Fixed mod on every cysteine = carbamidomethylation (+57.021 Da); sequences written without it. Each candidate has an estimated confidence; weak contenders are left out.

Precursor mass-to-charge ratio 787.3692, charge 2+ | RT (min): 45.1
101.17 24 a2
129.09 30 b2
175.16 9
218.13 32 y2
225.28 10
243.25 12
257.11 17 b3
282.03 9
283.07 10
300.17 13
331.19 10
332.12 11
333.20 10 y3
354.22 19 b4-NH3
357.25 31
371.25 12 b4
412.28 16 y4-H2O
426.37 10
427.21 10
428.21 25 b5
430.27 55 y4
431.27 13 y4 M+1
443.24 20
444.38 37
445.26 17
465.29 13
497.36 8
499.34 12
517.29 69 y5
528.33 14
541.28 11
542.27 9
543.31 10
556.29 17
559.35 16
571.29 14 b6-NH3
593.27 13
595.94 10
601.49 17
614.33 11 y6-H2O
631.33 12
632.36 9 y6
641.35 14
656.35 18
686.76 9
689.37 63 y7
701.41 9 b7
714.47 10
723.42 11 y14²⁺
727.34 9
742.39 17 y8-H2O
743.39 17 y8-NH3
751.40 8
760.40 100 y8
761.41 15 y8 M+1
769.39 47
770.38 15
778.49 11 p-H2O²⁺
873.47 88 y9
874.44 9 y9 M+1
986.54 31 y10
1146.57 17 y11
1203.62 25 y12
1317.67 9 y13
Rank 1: GAQNGCIIAGDSPDAK (almost certain, 99%)
Formula: C63H104N20O25S
Bonds covered: 13 of 15

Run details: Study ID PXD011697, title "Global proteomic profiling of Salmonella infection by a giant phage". Organism of origin: Salmonella phage SPN3US. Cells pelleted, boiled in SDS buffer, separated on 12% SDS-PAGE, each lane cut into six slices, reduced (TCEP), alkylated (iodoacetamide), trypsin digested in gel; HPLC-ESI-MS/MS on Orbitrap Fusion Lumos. Conditions of this sample: material: cells; medium: M9CA medium with glucose. Digestion: trypsin. Acquisition instrument: Orbitrap Fusion Lumos. MS2 resolution: low (0.5 m/z tolerance).